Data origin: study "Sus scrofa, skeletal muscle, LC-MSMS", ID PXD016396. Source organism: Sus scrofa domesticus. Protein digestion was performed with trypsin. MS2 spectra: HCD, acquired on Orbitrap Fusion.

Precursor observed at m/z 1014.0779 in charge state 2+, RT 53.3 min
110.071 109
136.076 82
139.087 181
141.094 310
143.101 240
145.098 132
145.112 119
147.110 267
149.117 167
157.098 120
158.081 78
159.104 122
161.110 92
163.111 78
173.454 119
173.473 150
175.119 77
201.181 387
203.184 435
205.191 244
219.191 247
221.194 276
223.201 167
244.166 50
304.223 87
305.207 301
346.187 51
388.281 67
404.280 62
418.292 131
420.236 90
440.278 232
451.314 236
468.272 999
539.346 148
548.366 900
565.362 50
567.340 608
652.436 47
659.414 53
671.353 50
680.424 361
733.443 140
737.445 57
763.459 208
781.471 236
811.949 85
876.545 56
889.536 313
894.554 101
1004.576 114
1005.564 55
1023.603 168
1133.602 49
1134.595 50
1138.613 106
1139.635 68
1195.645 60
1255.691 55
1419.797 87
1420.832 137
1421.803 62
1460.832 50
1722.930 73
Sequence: (+304.21)-YVLTIEN(+0.98)GVGQPK(+304.21), 99%
Modifications: an iTRAQ 8-plex tag on the N-terminus, deamidation on N7 and an iTRAQ 8-plex tag on K13; Formula: C78[13C]14H151N21[15N]2O27; Calculated mass: 2026.1560 Da; Error: -7.3 ppm; Intensity explained: 48%; Bond coverage: 11 of 12; Neutral mass: 2026.141 Da
Fragment matches:
110.071 109 none
136.076 82 immonium Y
139.087 181 none
141.094 310 none
143.101 240 none
145.098 132 none
145.112 119 none
147.110 267 none
149.117 167 none
157.098 120 internal GV
158.081 78 none
159.104 122 none
161.110 92 none
163.111 78 none
173.454 119 none
173.473 150 none
175.119 77 none
201.181 387 none
203.184 435 none
205.191 244 none
219.191 247 none
221.194 276 none
223.201 167 none
244.166 50 none
304.223 87 none
305.207 301 none
346.187 51 none
388.281 67 none
404.280 62 none
418.292 131 none
420.236 90 none
440.278 232 a1
451.314 236 y1
468.272 999 b1
539.346 148 a2
548.366 900 y2
565.362 50 none
567.340 608 b2
652.436 47 a3
659.414 53 none
671.353 50 none
680.424 361 b3
733.443 140 y4
737.445 57 none
763.459 208 b4-H2O
781.471 236 b4
811.949 85 none
876.545 56 b5-H2O
889.536 313 y6
894.554 101 b5
1004.576 114 none
1005.564 55 precursor-NH3^2
1023.603 168 b6
1133.602 49 y8
1134.595 50 y8 13C
1138.613 106 b7
1139.635 68 none
1195.645 60 b8
1255.691 55 none
1419.797 87 none
1420.832 137 none
1421.803 62 none
1460.832 50 y11
1722.930 73 none